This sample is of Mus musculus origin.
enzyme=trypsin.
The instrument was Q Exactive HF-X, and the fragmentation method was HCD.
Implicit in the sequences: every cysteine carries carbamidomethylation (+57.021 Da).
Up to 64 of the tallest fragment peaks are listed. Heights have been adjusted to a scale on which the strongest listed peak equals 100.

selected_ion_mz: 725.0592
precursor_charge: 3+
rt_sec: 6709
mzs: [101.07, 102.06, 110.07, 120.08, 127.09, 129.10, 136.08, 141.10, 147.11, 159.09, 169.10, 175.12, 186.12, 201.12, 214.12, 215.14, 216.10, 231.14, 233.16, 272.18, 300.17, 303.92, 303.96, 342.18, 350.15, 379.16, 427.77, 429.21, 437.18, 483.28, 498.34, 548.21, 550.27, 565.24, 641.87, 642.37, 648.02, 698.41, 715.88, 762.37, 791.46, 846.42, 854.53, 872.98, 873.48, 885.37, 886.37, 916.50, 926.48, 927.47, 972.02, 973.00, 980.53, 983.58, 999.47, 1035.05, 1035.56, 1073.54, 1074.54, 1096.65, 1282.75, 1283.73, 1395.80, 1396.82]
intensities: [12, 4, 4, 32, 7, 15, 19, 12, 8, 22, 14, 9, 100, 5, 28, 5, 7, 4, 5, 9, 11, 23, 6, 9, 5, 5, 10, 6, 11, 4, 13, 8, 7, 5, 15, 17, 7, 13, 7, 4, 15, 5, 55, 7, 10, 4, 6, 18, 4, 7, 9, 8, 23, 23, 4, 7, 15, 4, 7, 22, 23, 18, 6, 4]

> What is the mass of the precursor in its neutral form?
A neutral mass of 2172.156 Da follows from (m/z − 1.00728) × 3.

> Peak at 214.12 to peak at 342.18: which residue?
Observed 128.06, residue mass 128.06, matched to glutamine (Q).

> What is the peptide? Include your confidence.
NVQSYWIWLEPMKPIIR
Match probability: 99%
Competing matches: none found

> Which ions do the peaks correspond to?
101.07 -> Q immonium | 102.06 -> E immonium | 136.08 -> Y immonium | 159.09 -> W immonium | 175.12 -> y1 | 186.12 -> a2 | 214.12 -> b2 | 216.10 -> internal QS | 272.18 -> internal WI-CO | 300.17 -> internal WI | 342.18 -> b3 | 350.15 -> internal YW | 379.16 -> internal QSY | 427.77 -> y7(2+) | 429.21 -> b4 | 483.28 -> y8-H2O(2+) | 498.34 -> y4 | 550.27 -> internal SYWI | 565.24 -> internal QSYW | 641.87 -> y10(2+) | 642.37 -> y10(2+) isotope | 698.41 -> y11(2+) | 791.46 -> y12(2+) | 854.53 -> y7 | 872.98 -> y13(2+) | 873.48 -> y13(2+) isotope | 916.50 -> y14(2+) | 972.02 -> y15-NH3(2+) | 980.53 -> y15(2+) | 983.58 -> y8 | 1096.65 -> y9 | 1282.75 -> y10

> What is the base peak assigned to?
m/z 186.12 is assigned as a2, that is, the first 2 residues (NV), charge 1+, minus CO.

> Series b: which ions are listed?
b2, b3 and b4.

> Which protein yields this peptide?
FERM, ARHGEF and pleckstrin domain-containing protein 2 (Farp2, Q91VS8), residues 91 to 107.